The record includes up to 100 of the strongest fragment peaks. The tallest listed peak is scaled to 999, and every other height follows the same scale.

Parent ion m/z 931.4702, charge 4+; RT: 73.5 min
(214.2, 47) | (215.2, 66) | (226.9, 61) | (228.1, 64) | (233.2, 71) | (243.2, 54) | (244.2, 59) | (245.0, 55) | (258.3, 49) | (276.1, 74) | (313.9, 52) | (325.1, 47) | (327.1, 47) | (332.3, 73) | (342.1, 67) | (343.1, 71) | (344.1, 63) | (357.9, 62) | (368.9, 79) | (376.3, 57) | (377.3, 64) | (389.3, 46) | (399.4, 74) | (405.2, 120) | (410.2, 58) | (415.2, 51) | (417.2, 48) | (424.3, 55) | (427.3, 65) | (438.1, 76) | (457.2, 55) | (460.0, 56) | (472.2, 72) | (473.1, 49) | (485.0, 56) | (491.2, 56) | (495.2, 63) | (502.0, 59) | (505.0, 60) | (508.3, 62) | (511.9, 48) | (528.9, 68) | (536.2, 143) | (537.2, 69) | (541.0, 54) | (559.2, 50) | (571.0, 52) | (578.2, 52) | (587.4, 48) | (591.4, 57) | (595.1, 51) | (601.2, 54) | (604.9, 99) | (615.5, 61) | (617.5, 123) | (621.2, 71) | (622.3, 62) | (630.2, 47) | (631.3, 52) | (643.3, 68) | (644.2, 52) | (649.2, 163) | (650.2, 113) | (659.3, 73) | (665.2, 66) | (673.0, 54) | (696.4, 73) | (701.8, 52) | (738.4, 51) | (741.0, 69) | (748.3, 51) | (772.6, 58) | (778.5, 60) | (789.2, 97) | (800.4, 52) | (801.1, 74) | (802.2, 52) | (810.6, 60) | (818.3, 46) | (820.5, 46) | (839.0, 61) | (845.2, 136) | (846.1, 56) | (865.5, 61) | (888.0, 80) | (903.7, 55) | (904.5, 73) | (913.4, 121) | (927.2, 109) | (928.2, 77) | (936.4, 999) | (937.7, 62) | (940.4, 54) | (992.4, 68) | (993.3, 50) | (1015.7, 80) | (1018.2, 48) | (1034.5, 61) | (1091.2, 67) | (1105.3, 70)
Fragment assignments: [(276.1, "b3"), (405.2, "y3"), (536.2, "b5"), (617.5, "y5"), (649.2, "b6"), (789.2, "y7"), (936.4, "y17(2+)"), (1034.5, "y9")]
Best candidate: GFAFLLPEDTSLSDVFIPPNELNTAMNGDIVMVR
Reliability: probable, 90%
Chemical formula: C167H260N40O52S2 | Monoisotopic mass: 3721.8372 Da | Mass error: +3.9 ppm | Bond coverage: 8 of 33 | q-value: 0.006 | Protein match: Ribonuclease R (rnr, O32231) | Stretches of unproven order: G1-A3, F4-L5, P7-I17, P18-A25, M26-N27, G28-D29, I30-V31, M32-R34

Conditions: Taxon: Bacillus subtilis subsp. subtilis NCIB 3610 = ATCC 6051 = DSM 10. Sample conditions: strain: NCIB 3610; material: pellicle biofilm cells; time: 32 h. Proteolysis: trypsin. Peptide fragmentation: HCD. Fragment tolerance: 0.5 m/z.